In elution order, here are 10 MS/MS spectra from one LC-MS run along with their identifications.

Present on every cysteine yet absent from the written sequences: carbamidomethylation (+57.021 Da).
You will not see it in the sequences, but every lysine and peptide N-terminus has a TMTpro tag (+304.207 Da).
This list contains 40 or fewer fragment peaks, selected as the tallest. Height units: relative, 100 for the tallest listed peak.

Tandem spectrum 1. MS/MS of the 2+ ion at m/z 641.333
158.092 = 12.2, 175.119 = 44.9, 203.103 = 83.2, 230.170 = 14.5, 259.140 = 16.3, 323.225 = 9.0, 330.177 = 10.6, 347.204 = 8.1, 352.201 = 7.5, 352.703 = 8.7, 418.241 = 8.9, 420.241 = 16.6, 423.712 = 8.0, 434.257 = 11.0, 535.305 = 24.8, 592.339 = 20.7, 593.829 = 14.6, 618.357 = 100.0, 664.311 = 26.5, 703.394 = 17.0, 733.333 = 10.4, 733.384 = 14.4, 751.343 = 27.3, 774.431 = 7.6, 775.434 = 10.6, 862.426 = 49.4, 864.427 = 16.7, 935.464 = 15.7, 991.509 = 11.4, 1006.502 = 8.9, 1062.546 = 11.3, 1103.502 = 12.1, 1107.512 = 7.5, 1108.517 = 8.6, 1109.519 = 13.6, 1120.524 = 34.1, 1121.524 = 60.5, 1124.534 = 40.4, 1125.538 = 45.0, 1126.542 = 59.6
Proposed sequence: DEDSLAATR
P(correct): 99%
Other contenders: nothing close
Matched intensity: 42%
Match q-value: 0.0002
Observed mass: 1280.651 Da
Peak assignments:
158.092 = 12.2 y(1)-NH3, 175.119 = 44.9 y(1), 203.103 = 83.2 none, 230.170 = 14.5 none, 259.140 = 16.3 y(2)-NH3, 323.225 = 9.0 none, 330.177 = 10.6 y(3)-NH3, 347.204 = 8.1 y(3), 352.201 = 7.5 none, 352.703 = 8.7 none, 418.241 = 8.9 y(4), 420.241 = 16.6 b(1), 423.712 = 8.0 none, 434.257 = 11.0 none, 535.305 = 24.8 none, 592.339 = 20.7 none, 593.829 = 14.6 none, 618.357 = 100.0 y(6), 664.311 = 26.5 b(3), 703.394 = 17.0 none, 733.333 = 10.4 b(4)-H2O, 733.384 = 14.4 y(7), 751.343 = 27.3 b(4), 774.431 = 7.6 none, 775.434 = 10.6 none, 862.426 = 49.4 y(8), 864.427 = 16.7 b(5), 935.464 = 15.7 b(6), 991.509 = 11.4 none, 1006.502 = 8.9 b(7), 1062.546 = 11.3 none, 1103.502 = 12.1 none, 1107.512 = 7.5 none, 1108.517 = 8.6 none, 1109.519 = 13.6 none, 1120.524 = 34.1 none, 1121.524 = 60.5 none, 1124.534 = 40.4 none, 1125.538 = 45.0 none, 1126.542 = 59.6 none

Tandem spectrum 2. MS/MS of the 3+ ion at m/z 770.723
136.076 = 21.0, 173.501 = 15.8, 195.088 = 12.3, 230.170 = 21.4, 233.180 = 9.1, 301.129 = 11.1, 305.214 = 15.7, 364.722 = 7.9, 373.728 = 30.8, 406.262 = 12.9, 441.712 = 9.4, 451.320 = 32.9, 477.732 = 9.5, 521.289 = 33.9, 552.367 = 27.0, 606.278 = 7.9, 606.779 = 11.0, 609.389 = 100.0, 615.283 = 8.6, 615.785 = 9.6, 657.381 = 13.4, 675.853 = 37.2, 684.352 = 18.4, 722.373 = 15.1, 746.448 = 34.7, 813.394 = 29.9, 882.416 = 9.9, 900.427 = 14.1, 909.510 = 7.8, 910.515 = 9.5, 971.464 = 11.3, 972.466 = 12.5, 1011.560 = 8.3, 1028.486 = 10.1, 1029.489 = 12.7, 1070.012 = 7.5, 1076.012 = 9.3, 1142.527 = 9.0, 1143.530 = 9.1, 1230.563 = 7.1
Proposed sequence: TDYESAGNSATYHGTK
P(correct): 99%
Other contenders: nothing close
Matched intensity: 70%
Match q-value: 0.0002
Observed mass: 2309.147 Da
Peak assignments:
136.076 = 21.0 imm(Y), 173.501 = 15.8 none, 195.088 = 12.3 internal-HG, 230.170 = 21.4 none, 233.180 = 9.1 none, 301.129 = 11.1 internal-YH, 305.214 = 15.7 whole tag, 364.722 = 7.9 y(4)-H2O^2+, 373.728 = 30.8 y(4)^2+, 406.262 = 12.9 b(1), 441.712 = 9.4 none, 451.320 = 32.9 y(1), 477.732 = 9.5 none, 521.289 = 33.9 b(2), 552.367 = 27.0 y(2), 606.278 = 7.9 none, 606.779 = 11.0 none, 609.389 = 100.0 y(3), 615.283 = 8.6 none, 615.785 = 9.6 none, 657.381 = 13.4 none, 675.853 = 37.2 none, 684.352 = 18.4 b(3), 722.373 = 15.1 none, 746.448 = 34.7 y(4), 813.394 = 29.9 b(4), 882.416 = 9.9 b(5)-H2O, 900.427 = 14.1 b(5), 909.510 = 7.8 y(5), 910.515 = 9.5 none, 971.464 = 11.3 b(6), 972.466 = 12.5 b(6) M+1, 1011.560 = 8.3 none, 1028.486 = 10.1 b(7), 1029.489 = 12.7 b(7) M+1, 1070.012 = 7.5 none, 1076.012 = 9.3 none, 1142.527 = 9.0 b(8), 1143.530 = 9.1 b(8) M+1, 1230.563 = 7.1 none

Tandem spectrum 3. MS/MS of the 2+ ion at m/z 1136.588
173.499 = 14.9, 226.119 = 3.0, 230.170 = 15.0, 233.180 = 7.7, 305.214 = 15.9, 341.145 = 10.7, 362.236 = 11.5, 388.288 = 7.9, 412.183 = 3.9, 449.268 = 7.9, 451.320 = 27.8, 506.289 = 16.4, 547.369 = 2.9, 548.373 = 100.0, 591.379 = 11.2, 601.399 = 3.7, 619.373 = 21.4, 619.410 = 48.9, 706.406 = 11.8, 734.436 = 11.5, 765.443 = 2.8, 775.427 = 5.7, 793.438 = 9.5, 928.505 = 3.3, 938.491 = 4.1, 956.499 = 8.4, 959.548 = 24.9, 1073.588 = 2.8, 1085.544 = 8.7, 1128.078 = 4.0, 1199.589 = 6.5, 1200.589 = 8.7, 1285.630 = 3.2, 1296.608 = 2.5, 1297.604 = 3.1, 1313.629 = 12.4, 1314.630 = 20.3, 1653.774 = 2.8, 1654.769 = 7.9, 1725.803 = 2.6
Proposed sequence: GSGISSYENNPQDAPK
P(correct): 99%
Other contenders: nothing close
Matched intensity: 84%
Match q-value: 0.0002
Observed mass: 2271.161 Da
Peak assignments:
173.499 = 14.9 none, 226.119 = 3.0 internal-PQ, 230.170 = 15.0 none, 233.180 = 7.7 none, 305.214 = 15.9 whole tag, 341.145 = 10.7 internal-PQD, 362.236 = 11.5 b(1), 388.288 = 7.9 none, 412.183 = 3.9 internal-PQDA, 449.268 = 7.9 b(2), 451.320 = 27.8 y(1), 506.289 = 16.4 b(3), 547.369 = 2.9 none, 548.373 = 100.0 y(2), 591.379 = 11.2 a(4), 601.399 = 3.7 y(3)-H2O, 619.373 = 21.4 b(4), 619.410 = 48.9 y(3), 706.406 = 11.8 b(5), 734.436 = 11.5 y(4), 765.443 = 2.8 a(6), 775.427 = 5.7 b(6)-H2O, 793.438 = 9.5 b(6), 928.505 = 3.3 a(7), 938.491 = 4.1 b(7)-H2O, 956.499 = 8.4 b(7), 959.548 = 24.9 y(6), 1073.588 = 2.8 y(7), 1085.544 = 8.7 b(8), 1128.078 = 4.0 p-NH3^2+, 1199.589 = 6.5 b(9), 1200.589 = 8.7 b(9) M+1, 1285.630 = 3.2 a(10), 1296.608 = 2.5 b(10)-NH3, 1297.604 = 3.1 b(10)-NH3 M+1, 1313.629 = 12.4 b(10), 1314.630 = 20.3 none, 1653.774 = 2.8 b(13), 1654.769 = 7.9 none, 1725.803 = 2.6 none

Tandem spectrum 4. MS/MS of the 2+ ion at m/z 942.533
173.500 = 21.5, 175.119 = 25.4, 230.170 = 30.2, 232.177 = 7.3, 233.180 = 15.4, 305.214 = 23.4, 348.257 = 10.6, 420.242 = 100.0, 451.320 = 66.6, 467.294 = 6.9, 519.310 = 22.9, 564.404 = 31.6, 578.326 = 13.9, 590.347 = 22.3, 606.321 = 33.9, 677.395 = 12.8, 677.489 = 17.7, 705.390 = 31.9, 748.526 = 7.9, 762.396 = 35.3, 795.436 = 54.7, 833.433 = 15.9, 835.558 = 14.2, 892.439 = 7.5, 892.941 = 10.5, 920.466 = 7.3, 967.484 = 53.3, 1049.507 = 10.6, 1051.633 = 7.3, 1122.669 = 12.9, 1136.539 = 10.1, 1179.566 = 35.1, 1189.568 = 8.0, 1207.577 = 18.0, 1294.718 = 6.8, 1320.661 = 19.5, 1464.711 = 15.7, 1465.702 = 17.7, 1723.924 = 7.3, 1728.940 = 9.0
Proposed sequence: DVAGDASESALLK
P(correct): 99%
Other contenders: nothing close
Matched intensity: 52%
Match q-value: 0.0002
Observed mass: 1883.051 Da
Peak assignments:
173.500 = 21.5 none, 175.119 = 25.4 none, 230.170 = 30.2 none, 232.177 = 7.3 none, 233.180 = 15.4 none, 305.214 = 23.4 whole tag, 348.257 = 10.6 none, 420.242 = 100.0 b(1), 451.320 = 66.6 y(1), 467.294 = 6.9 none, 519.310 = 22.9 b(2), 564.404 = 31.6 y(2), 578.326 = 13.9 none, 590.347 = 22.3 b(3), 606.321 = 33.9 none, 677.395 = 12.8 none, 677.489 = 17.7 y(3), 705.390 = 31.9 none, 748.526 = 7.9 y(4), 762.396 = 35.3 b(5), 795.436 = 54.7 none, 833.433 = 15.9 b(6), 835.558 = 14.2 y(5), 892.439 = 7.5 none, 892.941 = 10.5 none, 920.466 = 7.3 b(7), 967.484 = 53.3 none, 1049.507 = 10.6 b(8), 1051.633 = 7.3 y(7), 1122.669 = 12.9 y(8), 1136.539 = 10.1 b(9), 1179.566 = 35.1 none, 1189.568 = 8.0 b(10)-H2O, 1207.577 = 18.0 b(10), 1294.718 = 6.8 y(10), 1320.661 = 19.5 b(11), 1464.711 = 15.7 none, 1465.702 = 17.7 none, 1723.924 = 7.3 none, 1728.940 = 9.0 none

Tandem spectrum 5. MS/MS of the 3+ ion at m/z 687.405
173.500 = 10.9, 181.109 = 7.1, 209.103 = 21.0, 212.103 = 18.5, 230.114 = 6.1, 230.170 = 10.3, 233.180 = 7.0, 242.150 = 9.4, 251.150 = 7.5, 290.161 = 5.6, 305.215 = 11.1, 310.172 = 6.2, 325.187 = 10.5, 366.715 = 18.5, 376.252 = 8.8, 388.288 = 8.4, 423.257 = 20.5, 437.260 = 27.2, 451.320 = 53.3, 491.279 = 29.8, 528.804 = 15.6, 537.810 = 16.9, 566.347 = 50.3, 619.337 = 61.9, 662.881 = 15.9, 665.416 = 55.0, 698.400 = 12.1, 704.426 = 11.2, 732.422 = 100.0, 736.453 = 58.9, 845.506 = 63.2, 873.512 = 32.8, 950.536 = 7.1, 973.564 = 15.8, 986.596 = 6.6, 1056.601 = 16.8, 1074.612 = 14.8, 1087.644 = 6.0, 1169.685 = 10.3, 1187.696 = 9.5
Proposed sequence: ADQLIQTLHAVDK
P(correct): 99%
Other contenders: nothing close
Matched intensity: 84%
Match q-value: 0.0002
Observed mass: 2059.193 Da
Peak assignments:
173.500 = 10.9 none, 181.109 = 7.1 internal-HA-CO, 209.103 = 21.0 internal-HA, 212.103 = 18.5 internal-QT-H2O, 230.114 = 6.1 internal-QT, 230.170 = 10.3 none, 233.180 = 7.0 none, 242.150 = 9.4 internal-QL, 251.150 = 7.5 internal-LH, 290.161 = 5.6 none, 305.215 = 11.1 whole tag, 310.172 = 6.2 none, 325.187 = 10.5 none, 366.715 = 18.5 none, 376.252 = 8.8 b(1), 388.288 = 8.4 none, 423.257 = 20.5 none, 437.260 = 27.2 y(5)^2+, 451.320 = 53.3 y(1), 491.279 = 29.8 b(2), 528.804 = 15.6 none, 537.810 = 16.9 none, 566.347 = 50.3 y(2), 619.337 = 61.9 b(3), 662.881 = 15.9 b(9)^2+, 665.416 = 55.0 y(3), 698.400 = 12.1 b(10)^2+, 704.426 = 11.2 a(4), 732.422 = 100.0 b(4), 736.453 = 58.9 y(4), 845.506 = 63.2 b(5), 873.512 = 32.8 y(5), 950.536 = 7.1 none, 973.564 = 15.8 b(6), 986.596 = 6.6 y(6), 1056.601 = 16.8 b(7)-H2O, 1074.612 = 14.8 b(7), 1087.644 = 6.0 y(7), 1169.685 = 10.3 b(8)-H2O, 1187.696 = 9.5 b(8)

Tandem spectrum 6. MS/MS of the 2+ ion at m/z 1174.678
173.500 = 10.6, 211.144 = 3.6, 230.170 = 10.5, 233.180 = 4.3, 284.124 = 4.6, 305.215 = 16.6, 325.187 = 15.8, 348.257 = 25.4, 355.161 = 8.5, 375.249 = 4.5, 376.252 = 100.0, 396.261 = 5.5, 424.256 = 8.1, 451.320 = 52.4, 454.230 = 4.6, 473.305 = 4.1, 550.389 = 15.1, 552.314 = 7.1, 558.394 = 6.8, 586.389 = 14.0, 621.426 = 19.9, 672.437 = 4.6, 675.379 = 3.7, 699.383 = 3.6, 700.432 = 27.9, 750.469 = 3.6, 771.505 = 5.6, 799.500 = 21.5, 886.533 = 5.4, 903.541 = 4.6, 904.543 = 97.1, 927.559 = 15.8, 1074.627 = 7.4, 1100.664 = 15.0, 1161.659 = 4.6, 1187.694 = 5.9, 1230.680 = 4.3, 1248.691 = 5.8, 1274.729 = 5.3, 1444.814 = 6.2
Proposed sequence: APLNVQFSSPVPGEAVK
P(correct): 99%
Other contenders: nothing close
Matched intensity: 93%
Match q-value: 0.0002
Observed mass: 2347.341 Da
Peak assignments:
173.500 = 10.6 none, 211.144 = 3.6 internal-PL, 230.170 = 10.5 none, 233.180 = 4.3 none, 284.124 = 4.6 internal-PGE, 305.215 = 16.6 whole tag, 325.187 = 15.8 internal-PLN, 348.257 = 25.4 a(1), 355.161 = 8.5 internal-PGEA, 375.249 = 4.5 none, 376.252 = 100.0 b(1), 396.261 = 5.5 none, 424.256 = 8.1 internal-PLNV, 451.320 = 52.4 y(1), 454.230 = 4.6 internal-PGEAV, 473.305 = 4.1 b(2), 550.389 = 15.1 y(2), 552.314 = 7.1 internal-PLNVQ, 558.394 = 6.8 a(3), 586.389 = 14.0 b(3), 621.426 = 19.9 y(3), 672.437 = 4.6 a(4), 675.379 = 3.7 none, 699.383 = 3.6 internal-PLNVQF, 700.432 = 27.9 b(4), 750.469 = 3.6 y(4), 771.505 = 5.6 a(5), 799.500 = 21.5 b(5), 886.533 = 5.4 y(6)-H2O, 903.541 = 4.6 none, 904.543 = 97.1 y(6), 927.559 = 15.8 b(6), 1074.627 = 7.4 b(7), 1100.664 = 15.0 y(8), 1161.659 = 4.6 b(8), 1187.694 = 5.9 y(9), 1230.680 = 4.3 b(9)-H2O, 1248.691 = 5.8 b(9), 1274.729 = 5.3 y(10), 1444.814 = 6.2 b(11)

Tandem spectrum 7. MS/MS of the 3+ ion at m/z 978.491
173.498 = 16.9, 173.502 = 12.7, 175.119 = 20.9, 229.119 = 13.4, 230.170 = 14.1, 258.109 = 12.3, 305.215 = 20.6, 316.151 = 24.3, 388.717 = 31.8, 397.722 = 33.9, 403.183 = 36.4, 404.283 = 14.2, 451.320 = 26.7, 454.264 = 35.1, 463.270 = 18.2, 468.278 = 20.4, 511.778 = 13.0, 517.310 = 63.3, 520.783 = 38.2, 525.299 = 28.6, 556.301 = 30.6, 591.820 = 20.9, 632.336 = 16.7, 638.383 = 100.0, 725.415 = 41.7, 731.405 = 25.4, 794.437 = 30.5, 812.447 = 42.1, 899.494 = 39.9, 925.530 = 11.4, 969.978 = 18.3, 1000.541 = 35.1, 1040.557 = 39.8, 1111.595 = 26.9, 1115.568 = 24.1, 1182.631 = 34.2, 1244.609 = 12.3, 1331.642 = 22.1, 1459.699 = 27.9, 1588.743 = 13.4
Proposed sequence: YGISSLDAAVEGASEDM[Oxidation]SVVDAASLR
P(correct): 90%
Other contenders: nothing close
Matched intensity: 71%
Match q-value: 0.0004
Observed mass: 2932.451 Da
Peak assignments:
173.498 = 16.9 none, 173.502 = 12.7 none, 175.119 = 20.9 y(1), 229.119 = 13.4 internal-LD, 230.170 = 14.1 none, 258.109 = 12.3 internal-DAA, 305.215 = 20.6 whole tag, 316.151 = 24.3 internal-SLD, 388.717 = 31.8 none, 397.722 = 33.9 none, 403.183 = 36.4 internal-SSLD, 404.283 = 14.2 none, 451.320 = 26.7 none, 454.264 = 35.1 none, 463.270 = 18.2 none, 468.278 = 20.4 b(1), 511.778 = 13.0 none, 517.310 = 63.3 y(5), 520.783 = 38.2 none, 525.299 = 28.6 b(2), 556.301 = 30.6 none, 591.820 = 20.9 none, 632.336 = 16.7 y(6), 638.383 = 100.0 b(3), 725.415 = 41.7 b(4), 731.405 = 25.4 y(7), 794.437 = 30.5 b(5)-H2O, 812.447 = 42.1 b(5), 899.494 = 39.9 y(9)-H2O, 925.530 = 11.4 b(6), 969.978 = 18.3 none, 1000.541 = 35.1 y(10)-CH4SO, 1040.557 = 39.8 b(7), 1111.595 = 26.9 b(8), 1115.568 = 24.1 y(11)-CH4SO, 1182.631 = 34.2 b(9), 1244.609 = 12.3 y(12)-CH4SO, 1331.642 = 22.1 y(13)-CH4SO, 1459.699 = 27.9 y(15)-CH4SO, 1588.743 = 13.4 y(16)-CH4SO

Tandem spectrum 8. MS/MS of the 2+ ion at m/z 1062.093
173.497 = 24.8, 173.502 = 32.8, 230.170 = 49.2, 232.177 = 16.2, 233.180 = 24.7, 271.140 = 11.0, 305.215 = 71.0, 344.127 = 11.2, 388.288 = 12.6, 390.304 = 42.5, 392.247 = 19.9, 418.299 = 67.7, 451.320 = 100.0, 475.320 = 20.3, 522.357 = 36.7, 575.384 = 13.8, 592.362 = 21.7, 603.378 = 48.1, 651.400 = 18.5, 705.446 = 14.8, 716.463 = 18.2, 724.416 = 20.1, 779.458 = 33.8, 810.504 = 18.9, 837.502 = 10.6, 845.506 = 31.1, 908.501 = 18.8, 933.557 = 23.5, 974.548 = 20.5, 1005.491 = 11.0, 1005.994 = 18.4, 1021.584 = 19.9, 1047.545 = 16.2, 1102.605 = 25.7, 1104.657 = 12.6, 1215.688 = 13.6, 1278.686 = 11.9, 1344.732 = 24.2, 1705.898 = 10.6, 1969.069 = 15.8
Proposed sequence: IGQLEEQLEQEAK
P(correct): 99%
Other contenders: nothing close
Matched intensity: 63%
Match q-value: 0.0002
Observed mass: 2122.171 Da
Peak assignments:
173.497 = 24.8 none, 173.502 = 32.8 none, 230.170 = 49.2 none, 232.177 = 16.2 none, 233.180 = 24.7 none, 271.140 = 11.0 none, 305.215 = 71.0 whole tag, 344.127 = 11.2 none, 388.288 = 12.6 none, 390.304 = 42.5 a(1), 392.247 = 19.9 none, 418.299 = 67.7 b(1), 451.320 = 100.0 y(1), 475.320 = 20.3 b(2), 522.357 = 36.7 y(2), 575.384 = 13.8 a(3), 592.362 = 21.7 none, 603.378 = 48.1 b(3), 651.400 = 18.5 y(3), 705.446 = 14.8 none, 716.463 = 18.2 b(4), 724.416 = 20.1 none, 779.458 = 33.8 y(4), 810.504 = 18.9 none, 837.502 = 10.6 none, 845.506 = 31.1 b(5), 908.501 = 18.8 y(5), 933.557 = 23.5 none, 974.548 = 20.5 b(6), 1005.491 = 11.0 none, 1005.994 = 18.4 none, 1021.584 = 19.9 y(6), 1047.545 = 16.2 none, 1102.605 = 25.7 b(7), 1104.657 = 12.6 none, 1215.688 = 13.6 b(8), 1278.686 = 11.9 y(8), 1344.732 = 24.2 b(9), 1705.898 = 10.6 y(12), 1969.069 = 15.8 none

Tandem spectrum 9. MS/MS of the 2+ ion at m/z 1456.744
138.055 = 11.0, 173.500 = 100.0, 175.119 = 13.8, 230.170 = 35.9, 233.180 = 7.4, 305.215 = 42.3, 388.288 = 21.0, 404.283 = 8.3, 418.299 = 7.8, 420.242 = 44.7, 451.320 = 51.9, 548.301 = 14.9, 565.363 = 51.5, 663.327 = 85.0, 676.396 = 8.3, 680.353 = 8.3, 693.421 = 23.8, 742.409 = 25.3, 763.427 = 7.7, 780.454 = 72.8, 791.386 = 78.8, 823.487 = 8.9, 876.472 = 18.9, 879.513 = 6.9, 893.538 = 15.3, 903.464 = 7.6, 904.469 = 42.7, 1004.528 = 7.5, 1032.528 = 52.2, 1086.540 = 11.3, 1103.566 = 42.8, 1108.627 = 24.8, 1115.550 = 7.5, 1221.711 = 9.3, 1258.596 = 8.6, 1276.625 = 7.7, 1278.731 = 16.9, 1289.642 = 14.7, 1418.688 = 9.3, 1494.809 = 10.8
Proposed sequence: DQDQLQAWESEGLSQISQNK
P(correct): 99%
Other contenders: nothing close
Matched intensity: 73%
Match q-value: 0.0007
Observed mass: 2911.473 Da
Peak assignments:
138.055 = 11.0 none, 173.500 = 100.0 none, 175.119 = 13.8 none, 230.170 = 35.9 none, 233.180 = 7.4 none, 305.215 = 42.3 whole tag, 388.288 = 21.0 none, 404.283 = 8.3 none, 418.299 = 7.8 none, 420.242 = 44.7 b(1), 451.320 = 51.9 y(1), 548.301 = 14.9 b(2), 565.363 = 51.5 y(2), 663.327 = 85.0 b(3), 676.396 = 8.3 y(3)-NH3, 680.353 = 8.3 none, 693.421 = 23.8 y(3), 742.409 = 25.3 none, 763.427 = 7.7 y(4)-NH3, 780.454 = 72.8 y(4), 791.386 = 78.8 b(4), 823.487 = 8.9 none, 876.472 = 18.9 a(5), 879.513 = 6.9 none, 893.538 = 15.3 y(5), 903.464 = 7.6 none, 904.469 = 42.7 b(5), 1004.528 = 7.5 a(6), 1032.528 = 52.2 b(6), 1086.540 = 11.3 b(7)-NH3, 1103.566 = 42.8 b(7), 1108.627 = 24.8 y(7), 1115.550 = 7.5 none, 1221.711 = 9.3 y(8), 1258.596 = 8.6 none, 1276.625 = 7.7 none, 1278.731 = 16.9 y(9), 1289.642 = 14.7 b(8), 1418.688 = 9.3 b(9), 1494.809 = 10.8 y(11)

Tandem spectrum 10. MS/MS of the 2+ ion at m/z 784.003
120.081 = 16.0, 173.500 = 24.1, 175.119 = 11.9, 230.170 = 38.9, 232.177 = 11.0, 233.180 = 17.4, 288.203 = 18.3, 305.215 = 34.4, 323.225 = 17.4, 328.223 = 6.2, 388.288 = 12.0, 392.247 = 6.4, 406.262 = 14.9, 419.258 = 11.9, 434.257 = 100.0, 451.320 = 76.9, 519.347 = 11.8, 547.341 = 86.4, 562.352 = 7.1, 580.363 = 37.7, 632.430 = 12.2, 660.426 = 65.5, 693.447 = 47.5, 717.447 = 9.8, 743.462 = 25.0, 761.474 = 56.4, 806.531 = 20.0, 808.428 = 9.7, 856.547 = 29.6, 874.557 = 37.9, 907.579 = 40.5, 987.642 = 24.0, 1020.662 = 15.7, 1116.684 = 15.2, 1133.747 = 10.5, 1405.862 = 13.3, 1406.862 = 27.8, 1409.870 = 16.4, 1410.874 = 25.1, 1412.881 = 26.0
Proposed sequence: ELITILEK
P(correct): 99%
Other contenders: nothing close
Matched intensity: 71%
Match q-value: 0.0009
Observed mass: 1565.991 Da
Peak assignments:
120.081 = 16.0 none, 173.500 = 24.1 none, 175.119 = 11.9 none, 230.170 = 38.9 none, 232.177 = 11.0 none, 233.180 = 17.4 none, 288.203 = 18.3 none, 305.215 = 34.4 whole tag, 323.225 = 17.4 none, 328.223 = 6.2 internal-LIT, 388.288 = 12.0 none, 392.247 = 6.4 none, 406.262 = 14.9 a(1), 419.258 = 11.9 none, 434.257 = 100.0 b(1), 451.320 = 76.9 y(1), 519.347 = 11.8 a(2), 547.341 = 86.4 b(2), 562.352 = 7.1 y(2)-H2O, 580.363 = 37.7 y(2), 632.430 = 12.2 a(3), 660.426 = 65.5 b(3), 693.447 = 47.5 y(3), 717.447 = 9.8 none, 743.462 = 25.0 b(4)-H2O, 761.474 = 56.4 b(4), 806.531 = 20.0 y(4), 808.428 = 9.7 none, 856.547 = 29.6 b(5)-H2O, 874.557 = 37.9 b(5), 907.579 = 40.5 y(5), 987.642 = 24.0 b(6), 1020.662 = 15.7 y(6), 1116.684 = 15.2 b(7), 1133.747 = 10.5 y(7), 1405.862 = 13.3 none, 1406.862 = 27.8 none, 1409.870 = 16.4 none, 1410.874 = 25.1 none, 1412.881 = 26.0 none

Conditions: Biological source: Rattus norvegicus. Experimental condition: material: whole brain. Protease for the digest: trypsin. The instrument in this experiment was Orbitrap Fusion; ions were fragmented by HCD.